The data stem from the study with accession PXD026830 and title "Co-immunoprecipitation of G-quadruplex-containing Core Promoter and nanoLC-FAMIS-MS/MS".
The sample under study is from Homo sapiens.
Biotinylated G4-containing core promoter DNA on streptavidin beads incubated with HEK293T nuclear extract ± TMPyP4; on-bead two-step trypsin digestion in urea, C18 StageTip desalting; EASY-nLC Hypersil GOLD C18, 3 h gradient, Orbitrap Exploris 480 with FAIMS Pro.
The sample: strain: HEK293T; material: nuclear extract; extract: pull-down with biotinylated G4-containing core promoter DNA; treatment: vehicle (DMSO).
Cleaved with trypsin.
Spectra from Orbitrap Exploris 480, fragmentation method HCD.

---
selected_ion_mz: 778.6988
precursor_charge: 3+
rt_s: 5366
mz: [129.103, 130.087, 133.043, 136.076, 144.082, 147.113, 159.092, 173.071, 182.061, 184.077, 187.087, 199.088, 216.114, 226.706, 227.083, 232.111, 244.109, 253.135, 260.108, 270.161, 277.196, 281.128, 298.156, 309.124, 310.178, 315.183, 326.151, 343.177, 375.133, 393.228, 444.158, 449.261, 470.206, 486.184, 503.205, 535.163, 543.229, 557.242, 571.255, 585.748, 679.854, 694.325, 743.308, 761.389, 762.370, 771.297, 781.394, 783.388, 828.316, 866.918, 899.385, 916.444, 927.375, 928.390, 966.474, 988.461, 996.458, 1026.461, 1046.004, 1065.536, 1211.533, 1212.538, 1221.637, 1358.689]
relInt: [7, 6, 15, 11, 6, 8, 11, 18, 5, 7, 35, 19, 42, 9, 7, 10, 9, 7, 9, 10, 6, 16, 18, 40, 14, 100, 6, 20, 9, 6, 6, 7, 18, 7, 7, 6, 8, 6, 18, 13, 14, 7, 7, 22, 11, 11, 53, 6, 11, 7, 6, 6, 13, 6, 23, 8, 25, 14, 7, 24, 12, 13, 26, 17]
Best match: [Carbamidomethyl]-WVC[Carbamidomethyl]VDC[Carbamidomethyl]VHGVVGQPLTC[Carbamidomethyl]YK
Certainty: 55%
What each peak is:
129.103 → y1-H2O
130.087 → y1-NH3
133.043 → immonium C(cam)
136.076 → immonium Y
147.113 → y1
159.092 → immonium W
216.114 → a1
232.111 → internal-VC[Carbamidomethyl]-CO
244.109 → b1
260.108 → internal-VC[Carbamidomethyl]
310.178 → y2
315.183 → a2
343.177 → b2
375.133 → internal-C[Carbamidomethyl]VD
393.228 → internal-VHGV
470.206 → y3
503.205 → b3
535.163 → internal-C[Carbamidomethyl]VDC[Carbamidomethyl]
557.242 → b8++
571.255 → y4
585.748 → b9++
679.854 → y12++
781.394 → y6
866.918 → y15++
916.444 → y16++
966.474 → y8
996.458 → y17++
1046.004 → y18++
1065.536 → y9
1221.637 → y11
1358.689 → y12